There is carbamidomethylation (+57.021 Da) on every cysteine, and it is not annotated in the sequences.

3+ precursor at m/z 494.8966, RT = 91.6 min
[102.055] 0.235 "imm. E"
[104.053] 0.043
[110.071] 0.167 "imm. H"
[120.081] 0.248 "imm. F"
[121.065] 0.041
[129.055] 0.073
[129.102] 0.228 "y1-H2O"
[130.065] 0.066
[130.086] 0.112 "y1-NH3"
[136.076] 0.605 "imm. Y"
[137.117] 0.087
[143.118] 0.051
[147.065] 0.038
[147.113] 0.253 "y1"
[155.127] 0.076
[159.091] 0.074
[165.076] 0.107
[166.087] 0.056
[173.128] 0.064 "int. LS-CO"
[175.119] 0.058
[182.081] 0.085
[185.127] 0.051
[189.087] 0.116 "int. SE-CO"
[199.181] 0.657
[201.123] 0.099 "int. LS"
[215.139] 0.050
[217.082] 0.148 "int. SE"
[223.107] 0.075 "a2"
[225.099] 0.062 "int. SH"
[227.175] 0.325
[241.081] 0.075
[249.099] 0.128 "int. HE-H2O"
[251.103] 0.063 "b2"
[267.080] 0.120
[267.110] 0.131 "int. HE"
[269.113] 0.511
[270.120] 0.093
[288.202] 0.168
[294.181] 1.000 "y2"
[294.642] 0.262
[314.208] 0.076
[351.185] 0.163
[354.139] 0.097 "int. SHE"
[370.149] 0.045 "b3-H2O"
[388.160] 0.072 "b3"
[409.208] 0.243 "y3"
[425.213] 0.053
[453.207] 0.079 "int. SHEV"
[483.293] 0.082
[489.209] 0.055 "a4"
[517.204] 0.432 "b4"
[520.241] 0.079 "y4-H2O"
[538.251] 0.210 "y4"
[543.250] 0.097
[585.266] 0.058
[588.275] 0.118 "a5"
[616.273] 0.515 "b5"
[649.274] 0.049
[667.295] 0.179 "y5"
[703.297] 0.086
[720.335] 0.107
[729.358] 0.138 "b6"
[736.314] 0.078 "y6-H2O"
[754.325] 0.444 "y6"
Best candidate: YSHEVLSEEN(+0.98)FK 99%
Modified residues: deamidation on N10; Chemical formula: C66H95N15O24; Calculated mass: 1481.6674 Da; Precursor mass error: +0.4 ppm; Bonds covered: 10 of 11; From protein: Zinc finger CCCH-type antiviral protein 1 (ZC3HAV1, Q7Z2W4); Location: 108-119; Residues whose order the peaks leave open: Y1-S2

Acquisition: The sample comes from Homo sapiens. Sample conditions: material: prostate tissue, FFPE radical prostatectomy; extract: whole cell protein extract, FASP digest; method: super-SILAC spike-in, SAX fractionation, Q Exactive. Proteolysis: trypsin. Ion dissociation was performed by HCD.